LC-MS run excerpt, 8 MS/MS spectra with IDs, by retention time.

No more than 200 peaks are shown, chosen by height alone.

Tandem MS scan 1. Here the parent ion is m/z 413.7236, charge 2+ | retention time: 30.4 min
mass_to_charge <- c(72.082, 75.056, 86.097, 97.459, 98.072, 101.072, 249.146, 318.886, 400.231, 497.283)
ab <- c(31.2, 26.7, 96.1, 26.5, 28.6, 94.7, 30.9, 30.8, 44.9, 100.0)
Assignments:
mz,ion
400.231,y3
497.283,y4
249.146,y4++
86.097,Imm-L/I
101.072,Imm-Q
ID: TDLPPQR
Confidence: 0.90
PTMs: none
Monoisotopic mass: 825.4345 Da
Cleavages seen: 2 of 6
Measured neutral mass: 825.433 Da

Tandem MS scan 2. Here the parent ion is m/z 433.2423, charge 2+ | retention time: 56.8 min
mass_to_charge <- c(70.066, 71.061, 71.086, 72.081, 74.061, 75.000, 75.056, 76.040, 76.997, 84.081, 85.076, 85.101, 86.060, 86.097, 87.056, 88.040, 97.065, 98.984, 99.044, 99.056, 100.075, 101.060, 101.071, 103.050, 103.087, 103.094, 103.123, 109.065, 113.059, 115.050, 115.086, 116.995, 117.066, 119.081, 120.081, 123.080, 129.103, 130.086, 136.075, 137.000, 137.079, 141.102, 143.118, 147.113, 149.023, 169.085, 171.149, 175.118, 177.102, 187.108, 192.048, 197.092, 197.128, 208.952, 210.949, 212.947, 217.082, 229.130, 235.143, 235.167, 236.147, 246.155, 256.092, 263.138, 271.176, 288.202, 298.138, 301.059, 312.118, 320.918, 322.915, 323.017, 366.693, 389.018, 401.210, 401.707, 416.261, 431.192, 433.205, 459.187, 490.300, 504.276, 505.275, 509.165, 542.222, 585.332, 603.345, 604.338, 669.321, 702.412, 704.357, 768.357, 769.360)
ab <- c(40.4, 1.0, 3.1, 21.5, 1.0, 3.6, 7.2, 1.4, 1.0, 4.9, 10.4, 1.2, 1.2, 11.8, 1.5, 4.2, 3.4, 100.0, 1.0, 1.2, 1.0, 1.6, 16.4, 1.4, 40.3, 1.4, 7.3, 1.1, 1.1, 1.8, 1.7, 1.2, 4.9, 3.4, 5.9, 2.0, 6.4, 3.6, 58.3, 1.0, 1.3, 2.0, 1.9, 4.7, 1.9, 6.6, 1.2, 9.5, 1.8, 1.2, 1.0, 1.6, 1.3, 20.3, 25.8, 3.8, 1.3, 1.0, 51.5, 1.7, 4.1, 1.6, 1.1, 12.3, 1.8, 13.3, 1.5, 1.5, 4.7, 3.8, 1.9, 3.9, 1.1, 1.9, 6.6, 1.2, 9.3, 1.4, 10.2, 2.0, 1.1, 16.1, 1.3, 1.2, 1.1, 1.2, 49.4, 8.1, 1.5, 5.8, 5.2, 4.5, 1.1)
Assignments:
mz,ion
175.118,y1
288.202,y2
504.276,y4
603.345,y5
702.412,y6
263.138,b2
271.176,y2-NH3
585.332,y5-H2O
235.143,a2
72.081,Imm-V
86.097,Imm-L/I
136.075,Imm-Y
137.079,Imm-Y isotope
236.147,a2 isotope
505.275,y4 isotope
ID: YVVSELR
Confidence: 0.95
PTMs: none
Monoisotopic mass: 864.4705 Da
Cleavages seen: 5 of 6
Measured neutral mass: 864.470 Da

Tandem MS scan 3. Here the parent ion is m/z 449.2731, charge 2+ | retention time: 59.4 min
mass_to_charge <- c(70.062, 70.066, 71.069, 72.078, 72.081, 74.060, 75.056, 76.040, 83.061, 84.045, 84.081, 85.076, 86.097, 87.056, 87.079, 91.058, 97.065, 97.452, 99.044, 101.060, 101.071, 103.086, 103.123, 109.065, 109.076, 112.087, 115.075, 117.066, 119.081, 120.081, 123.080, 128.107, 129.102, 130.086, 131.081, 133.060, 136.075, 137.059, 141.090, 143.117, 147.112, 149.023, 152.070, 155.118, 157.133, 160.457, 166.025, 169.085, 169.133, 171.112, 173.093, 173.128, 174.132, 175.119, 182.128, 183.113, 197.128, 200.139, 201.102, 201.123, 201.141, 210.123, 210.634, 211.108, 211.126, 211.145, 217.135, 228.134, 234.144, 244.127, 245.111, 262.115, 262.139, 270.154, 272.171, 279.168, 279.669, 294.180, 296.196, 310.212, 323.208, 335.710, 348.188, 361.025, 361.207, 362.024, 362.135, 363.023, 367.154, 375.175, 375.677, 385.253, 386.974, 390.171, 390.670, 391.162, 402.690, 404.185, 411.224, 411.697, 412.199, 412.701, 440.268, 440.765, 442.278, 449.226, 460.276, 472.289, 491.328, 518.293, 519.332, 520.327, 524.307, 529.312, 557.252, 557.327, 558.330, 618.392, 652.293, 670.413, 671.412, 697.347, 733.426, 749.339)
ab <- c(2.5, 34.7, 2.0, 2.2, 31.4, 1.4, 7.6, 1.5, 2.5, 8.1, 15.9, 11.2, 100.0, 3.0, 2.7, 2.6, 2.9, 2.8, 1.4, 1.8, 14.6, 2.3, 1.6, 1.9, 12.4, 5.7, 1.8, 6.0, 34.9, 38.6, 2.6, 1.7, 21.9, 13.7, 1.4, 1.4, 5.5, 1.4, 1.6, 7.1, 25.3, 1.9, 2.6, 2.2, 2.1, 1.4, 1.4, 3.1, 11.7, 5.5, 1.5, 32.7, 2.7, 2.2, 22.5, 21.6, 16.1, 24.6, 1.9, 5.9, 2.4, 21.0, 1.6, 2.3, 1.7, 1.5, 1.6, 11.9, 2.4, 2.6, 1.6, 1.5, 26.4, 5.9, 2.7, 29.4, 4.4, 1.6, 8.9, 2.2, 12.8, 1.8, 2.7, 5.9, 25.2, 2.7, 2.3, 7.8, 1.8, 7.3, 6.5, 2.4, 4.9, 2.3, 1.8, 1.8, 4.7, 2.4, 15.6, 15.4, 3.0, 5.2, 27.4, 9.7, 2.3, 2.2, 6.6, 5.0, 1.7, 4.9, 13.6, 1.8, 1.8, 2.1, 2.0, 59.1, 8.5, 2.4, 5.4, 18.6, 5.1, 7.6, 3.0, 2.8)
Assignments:
mz,ion
147.112,y1
262.139,y2
361.207,y3
460.276,y4
557.327,y5
279.168,y5++
670.413,y6
335.710,y6++
228.134,b2
129.102,y1-H2O
130.086,y1-NH3
244.127,y2-H2O
245.111,y2-NH3
210.123,b2-H2O
211.108,b2-NH3
323.208,b3-H2O
519.332,b5-H2O
618.392,b6-H2O
733.426,b7-H2O
101.071,a1
200.139,a2
440.268,p-H2O++
169.133,int. PV-CO
197.128,int. PV
211.145,int. LP
296.196,int. PVV
310.212,int. VLP
411.224,int. PVVD
70.066,Imm-P
72.081,Imm-V
84.045,Imm-Q-NH3
84.081,Imm-K-NH3
86.097,Imm-L/I
71.069,Imm-P isotope
201.141,a2 isotope
211.126,b2-H2O isotope
279.669,y5++ isotope
558.330,y5 isotope
671.412,y6 isotope
ID: QVLPVVDK
Confidence: 0.99
PTMs: none
Monoisotopic mass: 896.5331 Da
Cleavages seen: 6 of 7
Measured neutral mass: 896.532 Da

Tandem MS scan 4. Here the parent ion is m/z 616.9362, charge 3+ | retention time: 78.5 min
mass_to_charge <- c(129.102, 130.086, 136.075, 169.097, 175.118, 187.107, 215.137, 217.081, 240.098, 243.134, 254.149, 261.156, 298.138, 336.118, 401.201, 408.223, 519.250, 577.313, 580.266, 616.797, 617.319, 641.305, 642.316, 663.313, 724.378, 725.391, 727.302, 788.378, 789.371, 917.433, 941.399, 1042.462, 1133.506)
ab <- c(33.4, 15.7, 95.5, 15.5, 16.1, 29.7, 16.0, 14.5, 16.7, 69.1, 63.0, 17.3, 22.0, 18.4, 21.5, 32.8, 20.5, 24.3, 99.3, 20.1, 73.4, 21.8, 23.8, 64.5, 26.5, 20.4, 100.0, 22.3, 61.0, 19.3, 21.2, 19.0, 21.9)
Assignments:
mz,ion
261.156,y2
408.223,y3
580.266,y5
727.302,y6
941.399,y8
1042.462,y9
401.201,b4
129.102,y1-H2O
130.086,y1-NH3
254.149,b3-H2O
215.137,int. TL
217.081,int. TD
243.134,int. LE
336.118,int. YGD
136.075,Imm-Y
ID: GTLEYGDATDVM(ox)GDFNK
Confidence: 0.90
PTMs: oxidation on M12
Monoisotopic mass: 1847.7884 Da
Cleavages seen: 7 of 16
Measured neutral mass: 1847.787 Da

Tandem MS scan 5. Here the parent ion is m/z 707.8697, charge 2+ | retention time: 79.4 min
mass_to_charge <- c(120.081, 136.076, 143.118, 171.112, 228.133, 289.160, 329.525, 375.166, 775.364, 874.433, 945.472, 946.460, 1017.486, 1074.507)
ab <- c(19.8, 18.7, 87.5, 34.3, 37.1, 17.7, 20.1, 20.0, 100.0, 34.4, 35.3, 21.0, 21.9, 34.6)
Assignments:
mz,ion
289.160,y2
775.364,y7
874.433,y8
945.472,y9
1074.507,y10
171.112,b2
228.133,b3
143.118,a2
ID: GLGLEAVGVNTDNR
Confidence: 0.99
PTMs: none
Monoisotopic mass: 1413.7212 Da
Cleavages seen: 7 of 13
Measured neutral mass: 1413.725 Da

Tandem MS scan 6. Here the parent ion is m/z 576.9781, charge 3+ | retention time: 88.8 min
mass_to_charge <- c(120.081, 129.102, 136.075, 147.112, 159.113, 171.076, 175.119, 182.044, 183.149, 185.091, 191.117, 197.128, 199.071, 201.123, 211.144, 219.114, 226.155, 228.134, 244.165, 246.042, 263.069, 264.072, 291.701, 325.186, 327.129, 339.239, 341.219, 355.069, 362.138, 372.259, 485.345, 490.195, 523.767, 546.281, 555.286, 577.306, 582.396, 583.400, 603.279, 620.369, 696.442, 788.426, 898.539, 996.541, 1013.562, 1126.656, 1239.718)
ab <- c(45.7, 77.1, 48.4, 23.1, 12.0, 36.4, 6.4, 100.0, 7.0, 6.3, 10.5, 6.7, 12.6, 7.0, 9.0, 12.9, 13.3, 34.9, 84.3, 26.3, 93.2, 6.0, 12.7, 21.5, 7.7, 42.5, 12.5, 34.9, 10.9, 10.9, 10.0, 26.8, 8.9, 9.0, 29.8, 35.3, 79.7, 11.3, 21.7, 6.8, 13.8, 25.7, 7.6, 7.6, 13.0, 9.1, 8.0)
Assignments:
mz,ion
147.112,y1
244.165,y2
372.259,y3
485.345,y4
582.396,y5
291.701,y5++
696.442,y6
898.539,y8
1013.562,y9
1126.656,y10
1239.718,y11
620.369,y11++
263.069,b2
362.138,b3
490.195,b4
603.279,b5
129.102,y1-H2O
226.155,y2-H2O
996.541,y9-NH3
199.071,b2-CH4SO
325.186,int. NPL
339.239,int. PLK
341.219,int. VQL
264.072,b2 isotope
583.400,y5 isotope
ID: DM(ox)VQLLDTTNPLKPK
Confidence: 0.99
PTMs: oxidation on M2
Monoisotopic mass: 1727.9128 Da
Cleavages seen: 12 of 14
Measured neutral mass: 1727.912 Da

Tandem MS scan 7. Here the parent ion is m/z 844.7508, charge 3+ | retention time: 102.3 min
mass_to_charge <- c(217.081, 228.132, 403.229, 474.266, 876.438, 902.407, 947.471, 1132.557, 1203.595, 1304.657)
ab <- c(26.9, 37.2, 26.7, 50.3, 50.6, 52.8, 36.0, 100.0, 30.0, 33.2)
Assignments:
mz,ion
403.229,y5
474.266,y6
876.438,y10
947.471,y11
1132.557,y13
1203.595,y14
217.081,b2
902.407,b9
228.132,int. VQ
ID: SETGEDLAVVQVTAGQASSEVAAGAGK
Confidence: 0.90
PTMs: none
Monoisotopic mass: 2531.2351 Da
Cleavages seen: 8 of 26
Measured neutral mass: 2531.231 Da

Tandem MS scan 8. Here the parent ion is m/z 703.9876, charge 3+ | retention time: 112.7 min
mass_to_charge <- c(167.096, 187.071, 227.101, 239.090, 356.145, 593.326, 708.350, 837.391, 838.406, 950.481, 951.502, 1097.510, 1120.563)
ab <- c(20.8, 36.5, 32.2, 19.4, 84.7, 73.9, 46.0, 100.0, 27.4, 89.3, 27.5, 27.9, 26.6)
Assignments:
mz,ion
593.326,y5
708.350,y6
837.391,y7
950.481,y8
1097.510,y9
187.071,b2
227.101,int. PE
356.145,int. PEE
ID: EGLPEEAAESM(ox)LEDEGFLK
Confidence: 0.90
PTMs: oxidation on M11
Monoisotopic mass: 2108.9460 Da
Cleavages seen: 6 of 18
Measured neutral mass: 2108.941 Da

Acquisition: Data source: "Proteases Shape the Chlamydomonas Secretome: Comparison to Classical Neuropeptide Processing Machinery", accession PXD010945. Organism: Chlamydomonas reinhardtii. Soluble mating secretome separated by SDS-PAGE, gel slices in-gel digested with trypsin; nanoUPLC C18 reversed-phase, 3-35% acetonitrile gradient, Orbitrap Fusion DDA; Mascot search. Recorded for this sample: material: soluble secretome of mating gametes; extract: SDS-PAGE gel slice, tryptic digest. The protease here was trypsin. Which instrument? Orbitrap Fusion.